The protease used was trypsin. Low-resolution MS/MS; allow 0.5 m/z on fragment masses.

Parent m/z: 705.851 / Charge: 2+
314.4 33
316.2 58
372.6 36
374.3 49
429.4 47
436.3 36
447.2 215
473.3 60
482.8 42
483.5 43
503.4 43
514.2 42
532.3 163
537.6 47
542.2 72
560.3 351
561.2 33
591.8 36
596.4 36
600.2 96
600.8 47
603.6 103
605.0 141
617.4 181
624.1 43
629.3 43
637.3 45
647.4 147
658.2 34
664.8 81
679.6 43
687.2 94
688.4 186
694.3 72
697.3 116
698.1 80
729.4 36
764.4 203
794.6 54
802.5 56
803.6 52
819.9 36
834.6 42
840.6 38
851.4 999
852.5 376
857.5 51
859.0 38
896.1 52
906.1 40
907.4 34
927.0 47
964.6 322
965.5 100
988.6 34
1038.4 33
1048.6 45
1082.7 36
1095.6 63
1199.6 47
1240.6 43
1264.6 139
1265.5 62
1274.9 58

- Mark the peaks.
  y3 (374.3); y4 (503.4); y5 (617.4); y6 (764.4); y7 (851.4); y8 (964.6); y8++ (482.8); y9 (1095.6); y10++ (605.0); b3 (316.2); b4 (447.2); b5 (560.3); b6 (647.4); b11 (1264.6); b4-H2O (429.4); b5-H2O (542.2); b6-H2O (629.3); a5 (532.3); b5 isotope (561.2); y7 isotope (852.5); y8 isotope (965.5); b11 isotope (1265.5)

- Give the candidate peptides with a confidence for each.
  SDLMISFNENIK
Assignment confidence: secure, 99%